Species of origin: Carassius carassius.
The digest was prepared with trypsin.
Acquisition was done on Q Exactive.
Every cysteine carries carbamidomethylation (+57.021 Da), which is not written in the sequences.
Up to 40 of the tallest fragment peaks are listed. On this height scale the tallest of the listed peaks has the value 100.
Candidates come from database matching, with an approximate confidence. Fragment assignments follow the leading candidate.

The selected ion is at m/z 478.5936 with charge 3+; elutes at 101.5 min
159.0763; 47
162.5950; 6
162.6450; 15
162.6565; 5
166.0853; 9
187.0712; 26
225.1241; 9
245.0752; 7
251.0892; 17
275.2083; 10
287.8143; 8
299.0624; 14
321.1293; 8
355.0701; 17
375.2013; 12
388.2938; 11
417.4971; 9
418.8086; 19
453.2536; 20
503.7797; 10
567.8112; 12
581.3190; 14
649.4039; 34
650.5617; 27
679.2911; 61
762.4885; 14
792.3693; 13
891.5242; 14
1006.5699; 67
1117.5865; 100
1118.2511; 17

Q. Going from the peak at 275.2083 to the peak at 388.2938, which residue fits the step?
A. The difference is 113.0855, which corresponds to leucine or isoleucine (L/I), residue mass 113.0841.

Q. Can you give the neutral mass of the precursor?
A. By the relation M = (m/z − 1.00728) × 3, M is 1432.759 Da.

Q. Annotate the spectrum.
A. y2 at 275.2083; y3 at 388.2938; y5 at 649.4039; y6 at 762.4885; y7 at 891.5242; y8 2+ at 503.7797; y9 2+ at 567.8112; b2 at 187.0712; y9-NH3 at 1117.5865; a2 at 159.0763; internal DE at 245.0752; internal INF at 375.2013

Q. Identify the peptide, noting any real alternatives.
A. DALQDEINFLKK [0.99]

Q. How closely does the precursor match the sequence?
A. m/z (calc) = 478.5927; error = +1.9 ppm.